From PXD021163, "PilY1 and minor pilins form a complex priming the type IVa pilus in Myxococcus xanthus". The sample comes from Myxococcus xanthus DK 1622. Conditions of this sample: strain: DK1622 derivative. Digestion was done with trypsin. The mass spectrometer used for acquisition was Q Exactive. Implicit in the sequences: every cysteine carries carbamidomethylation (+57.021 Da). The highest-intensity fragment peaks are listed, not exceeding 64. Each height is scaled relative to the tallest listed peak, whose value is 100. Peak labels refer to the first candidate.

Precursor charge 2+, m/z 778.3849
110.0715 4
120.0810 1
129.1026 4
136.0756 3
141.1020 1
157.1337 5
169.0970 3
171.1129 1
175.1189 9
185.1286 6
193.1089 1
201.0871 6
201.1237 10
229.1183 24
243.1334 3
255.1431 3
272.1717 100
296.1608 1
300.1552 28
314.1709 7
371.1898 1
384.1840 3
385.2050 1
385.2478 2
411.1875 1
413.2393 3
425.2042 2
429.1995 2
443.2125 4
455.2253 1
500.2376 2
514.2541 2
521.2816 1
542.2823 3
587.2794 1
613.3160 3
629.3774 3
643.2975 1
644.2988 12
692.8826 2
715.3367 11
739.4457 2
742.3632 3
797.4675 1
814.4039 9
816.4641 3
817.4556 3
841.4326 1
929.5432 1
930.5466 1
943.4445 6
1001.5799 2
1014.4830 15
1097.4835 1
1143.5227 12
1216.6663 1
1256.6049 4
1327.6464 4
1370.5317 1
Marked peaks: 175.1189 = y(1) +R | 272.1717 = y(2) +P | 587.2794 = y(5) +AED | 644.2988 = y(6) +G | 715.3367 = y(7) +A | 814.4039 = y(8) +V | 943.4445 = y(9) +E | 1014.4830 = y(10) +A | 1143.5227 = y(11) +E | 1256.6049 = y(12) +L | 1327.6464 = y(13) +A | 229.1183 = b(2) +VE | 300.1552 = b(3) +A | 413.2393 = b(4) +L | 542.2823 = b(5) +E | 613.3160 = b(6) +A | 742.3632 = b(7) +E | 841.4326 = b(8) +V | 255.1431 = y(2)-NH3 | 201.1237 = a(2) | 157.1337 = internal AL-CO | 171.1129 = internal VA | 185.1286 = internal AL | 201.0871 = internal EA | 243.1334 = internal LE | 296.1608 = internal EAL-H2O | 314.1709 = internal EAL | 371.1898 = internal AEVA | 385.2050 = internal ALEA | 429.1995 = internal EAEV | 443.2125 = internal EALE
Candidate: VEALEAEVAGAEDPR [secure]
Modifications: none | Calculated mass: 1554.7526 Da | Cleavages seen: 11 of 14 | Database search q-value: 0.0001 | Protein: Acyltransferase domain protein (MXAN_6017, Q1CZM1) | Location: 192-206 | Order not shown by the fragments: V1-E2, A11-D13